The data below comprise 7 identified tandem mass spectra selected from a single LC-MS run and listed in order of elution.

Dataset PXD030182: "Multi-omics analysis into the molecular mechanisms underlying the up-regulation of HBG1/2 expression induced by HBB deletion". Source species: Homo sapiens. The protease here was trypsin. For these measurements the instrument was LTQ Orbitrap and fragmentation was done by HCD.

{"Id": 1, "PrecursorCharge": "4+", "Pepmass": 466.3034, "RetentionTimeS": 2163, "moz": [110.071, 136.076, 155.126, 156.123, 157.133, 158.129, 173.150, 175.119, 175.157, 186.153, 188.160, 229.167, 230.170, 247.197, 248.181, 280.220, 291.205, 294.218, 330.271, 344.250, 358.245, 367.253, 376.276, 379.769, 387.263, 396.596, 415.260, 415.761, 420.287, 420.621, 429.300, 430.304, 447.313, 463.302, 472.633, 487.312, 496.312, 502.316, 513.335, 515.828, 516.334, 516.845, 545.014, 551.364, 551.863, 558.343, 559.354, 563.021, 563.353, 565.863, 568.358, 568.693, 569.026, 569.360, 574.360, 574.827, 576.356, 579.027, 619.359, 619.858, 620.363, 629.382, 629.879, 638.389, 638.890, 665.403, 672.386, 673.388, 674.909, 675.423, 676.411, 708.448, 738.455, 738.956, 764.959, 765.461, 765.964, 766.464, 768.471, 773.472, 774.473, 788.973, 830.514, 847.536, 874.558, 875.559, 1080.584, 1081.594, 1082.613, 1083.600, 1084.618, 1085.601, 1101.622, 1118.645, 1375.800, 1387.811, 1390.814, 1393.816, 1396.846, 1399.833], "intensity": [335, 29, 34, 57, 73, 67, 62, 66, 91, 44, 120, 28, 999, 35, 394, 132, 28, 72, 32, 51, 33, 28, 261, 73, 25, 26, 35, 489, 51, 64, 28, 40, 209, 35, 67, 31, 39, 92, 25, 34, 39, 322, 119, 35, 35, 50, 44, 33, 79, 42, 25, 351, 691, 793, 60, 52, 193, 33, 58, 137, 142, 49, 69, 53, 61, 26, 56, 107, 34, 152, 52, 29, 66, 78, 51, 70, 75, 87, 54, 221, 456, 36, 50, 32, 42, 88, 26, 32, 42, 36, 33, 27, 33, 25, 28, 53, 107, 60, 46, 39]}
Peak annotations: y1 +K(tmt) 376.276, y2 +A 447.313, y3 +E 576.356, y4 +V 675.423, y5^2 +K(tmt) 516.845, y6^2 +N(deam) 574.360, y7^2 +Q 638.389, b1^2 +(tmt)-K(tmt) 294.218, b2^2 +Q 358.245, b3 +N(deam) 830.514, b3^2 415.761, b4^3 +K(tmt) 396.596, b6^2 +VE 708.448, b6^3 472.633, b7^3 +A 496.312, y2-H2O 429.300, y3-H2O 558.343, y7-H2O^2 629.382, y7-NH3^2 629.879, tag ion 230.170, y7^2 M+1 638.890
Match: (tmt)-K(tmt)QN(deam)K(tmt)VEAK(tmt) - 99%

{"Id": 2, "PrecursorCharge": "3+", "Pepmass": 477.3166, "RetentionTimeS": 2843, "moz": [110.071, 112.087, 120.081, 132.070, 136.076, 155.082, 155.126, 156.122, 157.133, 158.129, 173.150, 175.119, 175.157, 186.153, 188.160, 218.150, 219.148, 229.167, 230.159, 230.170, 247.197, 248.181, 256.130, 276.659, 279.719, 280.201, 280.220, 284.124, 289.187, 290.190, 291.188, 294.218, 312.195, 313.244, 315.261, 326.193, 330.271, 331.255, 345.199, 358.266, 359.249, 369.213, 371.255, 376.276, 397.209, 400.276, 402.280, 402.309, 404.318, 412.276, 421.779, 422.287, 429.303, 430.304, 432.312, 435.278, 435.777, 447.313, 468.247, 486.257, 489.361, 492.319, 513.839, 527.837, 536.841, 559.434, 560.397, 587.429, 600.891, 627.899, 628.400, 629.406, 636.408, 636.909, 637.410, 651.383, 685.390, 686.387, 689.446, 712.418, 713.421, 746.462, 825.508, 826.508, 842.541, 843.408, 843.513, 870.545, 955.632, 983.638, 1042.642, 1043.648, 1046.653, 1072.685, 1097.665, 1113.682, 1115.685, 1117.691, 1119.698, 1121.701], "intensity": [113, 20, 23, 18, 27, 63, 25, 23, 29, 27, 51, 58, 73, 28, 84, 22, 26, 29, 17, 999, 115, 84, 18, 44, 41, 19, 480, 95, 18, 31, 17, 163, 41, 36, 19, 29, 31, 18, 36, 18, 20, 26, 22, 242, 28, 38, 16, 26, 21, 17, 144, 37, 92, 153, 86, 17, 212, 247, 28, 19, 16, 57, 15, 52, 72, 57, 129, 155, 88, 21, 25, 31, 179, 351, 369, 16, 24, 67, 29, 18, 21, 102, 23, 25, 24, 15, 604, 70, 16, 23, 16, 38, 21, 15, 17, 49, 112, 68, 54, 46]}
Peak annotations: y1 +K(tmt) 376.276, y2 +A 447.313, y3 +I 560.397, y4 +E 689.446, y5 +G 746.462, y6 +P 843.513, b1 +(tmt)-K(tmt) 587.429, b1^2 294.218, b3^2 +PG 371.255, b4 +E 870.545, b4^2 435.777, b5 +I 983.638, b5^2 492.319, b6^2 +A 527.837, y1-H2O 358.266, y1-NH3 359.249, y2-H2O 429.303, y6-H2O 825.508, a1 559.434, a5 955.632, internal PGE 284.124, internal PGEI 397.209, internal PGEIA 468.247, tag ion 230.170
Match: (tmt)-K(tmt)PGEIAK(tmt) - 99%

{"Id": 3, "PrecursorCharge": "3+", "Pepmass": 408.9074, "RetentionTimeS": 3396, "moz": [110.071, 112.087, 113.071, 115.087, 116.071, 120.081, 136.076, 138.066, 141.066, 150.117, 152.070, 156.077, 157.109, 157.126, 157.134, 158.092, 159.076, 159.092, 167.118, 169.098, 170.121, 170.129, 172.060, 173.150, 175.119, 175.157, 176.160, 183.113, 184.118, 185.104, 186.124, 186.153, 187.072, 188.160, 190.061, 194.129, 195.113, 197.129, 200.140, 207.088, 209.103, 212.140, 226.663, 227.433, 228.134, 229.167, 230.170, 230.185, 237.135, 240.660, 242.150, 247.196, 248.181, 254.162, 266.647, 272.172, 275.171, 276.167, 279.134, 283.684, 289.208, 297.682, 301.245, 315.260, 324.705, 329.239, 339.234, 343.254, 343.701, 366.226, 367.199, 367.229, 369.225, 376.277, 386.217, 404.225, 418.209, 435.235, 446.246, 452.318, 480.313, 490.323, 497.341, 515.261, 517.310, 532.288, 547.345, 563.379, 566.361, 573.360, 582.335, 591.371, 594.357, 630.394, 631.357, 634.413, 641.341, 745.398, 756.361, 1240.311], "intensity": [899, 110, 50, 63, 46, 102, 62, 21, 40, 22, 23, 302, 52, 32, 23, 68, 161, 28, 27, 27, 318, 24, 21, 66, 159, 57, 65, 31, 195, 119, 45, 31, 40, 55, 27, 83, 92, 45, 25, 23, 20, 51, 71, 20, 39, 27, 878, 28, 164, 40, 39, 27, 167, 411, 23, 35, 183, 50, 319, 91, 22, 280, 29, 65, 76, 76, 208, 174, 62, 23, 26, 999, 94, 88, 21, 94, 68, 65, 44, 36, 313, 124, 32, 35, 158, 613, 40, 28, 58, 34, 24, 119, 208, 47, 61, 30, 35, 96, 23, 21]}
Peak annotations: y2 +PY 279.134, y3 +R 435.235, y4 +P 532.288, y4^2 266.647, y5 +V 631.357, y6 +N 745.398, b1 +(tmt)-H 367.229, b1^2 184.118, b2 +L 480.313, b2^2 240.660, b3 +N 594.357, b3^2 297.682, y3-NH3 418.209, y4-NH3 515.261, a1 339.234, a2 452.318, a3 566.361, internal VP 197.129, internal LN-CO 200.140, internal LN 228.134, internal PR 254.162, H immonium 110.071, R-NH3 immonium 112.087, Y immonium 136.076, tag ion 230.170
Match: (tmt)-HLNVPRPY - 98%

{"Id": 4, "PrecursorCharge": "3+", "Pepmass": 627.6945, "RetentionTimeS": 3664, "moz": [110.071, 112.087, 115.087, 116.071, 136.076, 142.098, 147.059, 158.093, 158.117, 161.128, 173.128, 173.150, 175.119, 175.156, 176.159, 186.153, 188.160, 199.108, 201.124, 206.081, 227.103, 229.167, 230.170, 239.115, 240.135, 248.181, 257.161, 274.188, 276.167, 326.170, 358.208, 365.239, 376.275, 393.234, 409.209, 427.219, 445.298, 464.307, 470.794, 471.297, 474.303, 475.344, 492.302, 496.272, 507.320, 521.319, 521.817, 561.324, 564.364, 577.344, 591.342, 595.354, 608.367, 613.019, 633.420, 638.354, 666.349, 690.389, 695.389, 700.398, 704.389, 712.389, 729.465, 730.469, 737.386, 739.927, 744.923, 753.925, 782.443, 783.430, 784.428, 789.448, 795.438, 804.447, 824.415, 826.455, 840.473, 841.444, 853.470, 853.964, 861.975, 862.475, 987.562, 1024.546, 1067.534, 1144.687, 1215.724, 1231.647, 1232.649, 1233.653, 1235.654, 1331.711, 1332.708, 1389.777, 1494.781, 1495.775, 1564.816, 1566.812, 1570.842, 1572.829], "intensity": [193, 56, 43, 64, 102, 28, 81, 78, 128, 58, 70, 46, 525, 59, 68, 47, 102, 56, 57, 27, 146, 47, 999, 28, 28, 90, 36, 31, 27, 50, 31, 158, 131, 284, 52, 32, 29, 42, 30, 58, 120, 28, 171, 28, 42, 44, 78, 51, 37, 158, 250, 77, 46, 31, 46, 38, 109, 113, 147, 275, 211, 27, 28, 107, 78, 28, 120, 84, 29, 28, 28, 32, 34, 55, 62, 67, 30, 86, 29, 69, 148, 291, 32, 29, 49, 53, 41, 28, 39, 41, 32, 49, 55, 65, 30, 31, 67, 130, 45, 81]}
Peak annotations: y1 +R 175.119, y2 +V 274.188, y4 +VT 474.303, y6 +PE 700.398, y8 +SK[+229.1629] 1144.687, y9 +A 1215.724, y9^2 608.367, y10 +C[+71.0371] 1389.777, y10^2 695.389, y11^2 +V 744.923, b1 +[+229.1629]-Y 393.234, b2 +V 492.302, b3 +C[+71.0371] 666.349, b4 +A 737.386, b5 +S 824.415, b6^2 +K[+229.1629] 591.342, b8^2 +PE 704.389, b9^2 +V 753.925, b10^2 +T 804.447, y1-NH3 158.093, y2-NH3 257.161, y3-NH3 358.208, b10-H2O^2 795.438, a1 365.239, a2 464.307, a3 638.354, internal PEV 326.170, internal PEVT 427.219, R-NH3 immonium 112.087, Y immonium 136.076, tag ion 230.170
Match: [+229.1629]-YVC[+71.0371]ASK[+229.1629]PEVTVR - 90%

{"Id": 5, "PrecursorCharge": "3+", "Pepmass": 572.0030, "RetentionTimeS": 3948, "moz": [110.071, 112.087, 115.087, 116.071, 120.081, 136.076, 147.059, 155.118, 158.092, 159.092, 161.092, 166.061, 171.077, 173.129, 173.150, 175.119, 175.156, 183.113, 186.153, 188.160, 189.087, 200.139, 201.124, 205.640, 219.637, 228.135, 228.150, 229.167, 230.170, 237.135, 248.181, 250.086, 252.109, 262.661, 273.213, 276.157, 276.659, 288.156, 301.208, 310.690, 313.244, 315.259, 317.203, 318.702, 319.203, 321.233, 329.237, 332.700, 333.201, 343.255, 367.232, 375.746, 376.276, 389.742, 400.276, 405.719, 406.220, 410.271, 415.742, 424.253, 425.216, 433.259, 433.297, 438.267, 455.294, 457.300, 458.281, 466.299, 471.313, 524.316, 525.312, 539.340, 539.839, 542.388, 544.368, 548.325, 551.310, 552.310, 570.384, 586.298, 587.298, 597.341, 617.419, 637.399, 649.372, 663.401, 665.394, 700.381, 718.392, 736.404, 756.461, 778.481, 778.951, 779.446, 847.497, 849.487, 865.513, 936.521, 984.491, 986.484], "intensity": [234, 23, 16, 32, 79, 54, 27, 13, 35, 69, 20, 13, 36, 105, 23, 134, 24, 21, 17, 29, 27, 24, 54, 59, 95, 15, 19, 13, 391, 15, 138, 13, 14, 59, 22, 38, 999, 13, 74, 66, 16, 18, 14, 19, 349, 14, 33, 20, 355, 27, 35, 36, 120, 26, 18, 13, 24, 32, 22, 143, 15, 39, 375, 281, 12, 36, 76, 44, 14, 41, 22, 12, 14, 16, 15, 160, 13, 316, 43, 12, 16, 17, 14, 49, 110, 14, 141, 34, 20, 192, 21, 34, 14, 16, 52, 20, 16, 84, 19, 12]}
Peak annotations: y1 +K(tmt) 376.276, y2 +G 433.297, y3 +D 548.325, y4 +T 649.372, y5 +S 736.404, y6 +I 849.487, y7 +S 936.521, b1 +(tmt)-A 301.208, b2 +H 438.267, b2^2 219.637, b3 +N 552.310, b3^2 276.659, b4 +L 665.394, b4^2 333.201, b5 +I 778.481, b5^2 389.742, b6 +S 865.513, b6^2 433.259, y5-H2O 718.392, b6-H2O 847.497, b6-H2O^2 424.253, a1 273.213, a2 410.271, a3 524.316, a4 637.399, internal ST-CO 161.092, internal ST-H2O 171.077, internal IS-CO 173.129, internal IS-H2O 183.113, internal ST 189.087, internal NL-CO 200.139, internal IS 201.124, internal NL 228.135, internal HN 252.109, internal SIS 288.156, H immonium 110.071, tag ion 230.170
Match: (tmt)-AHNLISISTDGK(tmt) - 99%

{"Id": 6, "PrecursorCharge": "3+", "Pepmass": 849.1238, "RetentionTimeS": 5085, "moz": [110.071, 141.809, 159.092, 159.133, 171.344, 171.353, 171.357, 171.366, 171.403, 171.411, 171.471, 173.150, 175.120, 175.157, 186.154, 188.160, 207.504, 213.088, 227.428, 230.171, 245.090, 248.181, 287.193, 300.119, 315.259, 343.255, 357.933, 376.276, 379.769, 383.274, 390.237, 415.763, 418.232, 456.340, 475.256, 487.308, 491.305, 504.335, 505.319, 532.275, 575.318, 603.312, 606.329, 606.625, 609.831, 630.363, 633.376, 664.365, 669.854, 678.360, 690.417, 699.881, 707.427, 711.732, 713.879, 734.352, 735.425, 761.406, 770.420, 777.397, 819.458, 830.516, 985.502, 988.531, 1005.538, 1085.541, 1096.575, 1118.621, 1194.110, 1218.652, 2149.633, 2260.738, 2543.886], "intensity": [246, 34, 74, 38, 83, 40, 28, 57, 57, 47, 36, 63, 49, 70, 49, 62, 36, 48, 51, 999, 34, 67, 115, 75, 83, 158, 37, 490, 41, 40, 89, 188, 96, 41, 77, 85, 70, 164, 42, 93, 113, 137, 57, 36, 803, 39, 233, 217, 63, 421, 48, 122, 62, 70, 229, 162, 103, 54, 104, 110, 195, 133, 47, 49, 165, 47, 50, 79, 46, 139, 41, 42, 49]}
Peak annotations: y1 +K(tmt) 376.276, y2 +Q 504.335, y3 +E 633.376, y4 +W 819.458, y5 +W 1005.538, y6 +I 1118.621, b3 +(tmt)-K(tmt)QD 830.516, b3^2 415.763, b6 +WSD 1218.652, b6^2 609.831, b7^2 +H 678.360, b8^2 +A 713.879, b9^2 +I 770.420, y2-NH3 487.308, H immonium 110.071, W immonium 159.092, tag ion 230.171
Match: (tmt)-K(tmt)QDWSDHAIWWEQK(tmt) with an M+1 precursor - 99%

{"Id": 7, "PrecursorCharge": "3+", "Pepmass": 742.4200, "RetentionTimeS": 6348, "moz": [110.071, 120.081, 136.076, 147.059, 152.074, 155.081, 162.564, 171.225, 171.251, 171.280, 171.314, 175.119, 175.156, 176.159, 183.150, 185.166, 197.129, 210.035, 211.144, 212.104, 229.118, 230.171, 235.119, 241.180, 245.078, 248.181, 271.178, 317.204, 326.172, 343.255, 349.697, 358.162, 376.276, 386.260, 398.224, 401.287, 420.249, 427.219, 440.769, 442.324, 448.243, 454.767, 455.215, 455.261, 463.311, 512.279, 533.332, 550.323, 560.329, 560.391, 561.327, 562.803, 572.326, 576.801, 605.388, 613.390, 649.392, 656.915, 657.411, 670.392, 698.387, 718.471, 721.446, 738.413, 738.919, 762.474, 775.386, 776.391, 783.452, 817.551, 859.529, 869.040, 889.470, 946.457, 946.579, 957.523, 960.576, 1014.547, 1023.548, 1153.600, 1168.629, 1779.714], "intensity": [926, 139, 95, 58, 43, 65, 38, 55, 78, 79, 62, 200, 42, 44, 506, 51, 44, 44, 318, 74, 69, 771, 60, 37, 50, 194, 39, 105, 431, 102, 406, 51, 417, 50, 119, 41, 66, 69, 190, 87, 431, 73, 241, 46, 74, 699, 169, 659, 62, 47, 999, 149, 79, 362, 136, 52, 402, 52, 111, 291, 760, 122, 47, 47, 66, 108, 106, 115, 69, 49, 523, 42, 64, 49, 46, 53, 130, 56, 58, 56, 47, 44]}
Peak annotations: y1 +K[+229.1629] 376.276, y2 +C[+71.0371] 550.323, y3 +V 649.392, y4 +L 762.474, y5 +P 859.529, y6 +T 960.576, b1 +[+229.1629]-S 317.204, b2 +M 448.243, b3 +L 561.327, b4 +H 698.387, b4^2 349.697, b5^2 +P 398.224, b6^2 +L 454.767, b7 +D 1023.548, b7^2 512.279, b8^2 +E 576.801, a2 420.249, a3 533.332, a4 670.392, internal PL-CO 183.150, internal PL 211.144, internal LD 229.118, internal HP 235.119, internal DE 245.078, internal PLD 326.172, internal LDE 358.162, internal PLDE 455.215, H immonium 110.071, tag ion 230.171
Match: [+229.1629]-SMLHPLDEITPLVC[+71.0371]K[+229.1629] - 90%